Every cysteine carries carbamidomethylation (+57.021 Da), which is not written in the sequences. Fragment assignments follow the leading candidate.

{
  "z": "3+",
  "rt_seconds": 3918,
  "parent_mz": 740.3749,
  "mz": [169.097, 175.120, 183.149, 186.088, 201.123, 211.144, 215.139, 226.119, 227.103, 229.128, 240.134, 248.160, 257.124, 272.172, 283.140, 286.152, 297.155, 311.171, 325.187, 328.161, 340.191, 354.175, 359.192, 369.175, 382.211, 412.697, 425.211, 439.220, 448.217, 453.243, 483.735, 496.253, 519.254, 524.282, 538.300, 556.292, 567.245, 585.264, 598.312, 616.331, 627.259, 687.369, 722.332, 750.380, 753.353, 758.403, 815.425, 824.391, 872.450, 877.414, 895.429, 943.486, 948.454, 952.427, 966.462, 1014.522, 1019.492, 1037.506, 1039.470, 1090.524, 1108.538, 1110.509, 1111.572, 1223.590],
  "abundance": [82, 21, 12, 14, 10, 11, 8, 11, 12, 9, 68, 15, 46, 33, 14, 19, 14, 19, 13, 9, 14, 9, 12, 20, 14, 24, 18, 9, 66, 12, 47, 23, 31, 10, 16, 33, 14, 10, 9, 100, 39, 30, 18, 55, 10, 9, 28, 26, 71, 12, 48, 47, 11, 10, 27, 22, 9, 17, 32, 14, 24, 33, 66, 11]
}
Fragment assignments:
int PA 169.097
int GAG 186.088
int GPA 226.119
int APA 240.134
y2 248.160
int AAGG 257.124
int PAAG 297.155
int APAA 311.171
int PAAGG 354.175
y3-H2O 359.192
int PAAE 369.175
int PAAAA 382.211
int PAAGGA 425.211
int PAAAAA 453.243
y13^2 556.292
b8 585.264
y6 616.331
y7 687.369
b10 753.353
y8 758.403
y9 815.425
b11 824.391
y10 872.450
b12-H2O 877.414
b12 895.429
y11 943.486
b13-H2O 948.454
b13 966.462
y12 1014.522
b14-H2O 1019.492
b14 1037.506
b15-H2O 1090.524
b15 1108.538
y13 1111.572
Best hit: SGAGSGPAPAAAAAAPAAGGAAPAAETK
P(correct): 99%
Mods: none; Share of listed intensity explained: 61%; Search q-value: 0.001; Neutral mass: 2218.103 Da; Termini: one end was not made by the enzyme; Order taken from the database: S1-A8, P9-A10, P23-E26, T27-K28

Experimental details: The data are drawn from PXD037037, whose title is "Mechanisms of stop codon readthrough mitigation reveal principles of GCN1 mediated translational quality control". Species listed for the study: Caenorhabditis elegans and Homo sapiens. Digestion: trypsin. Mass spectrometer: Q Exactive HF. Fragmentation method: HCD.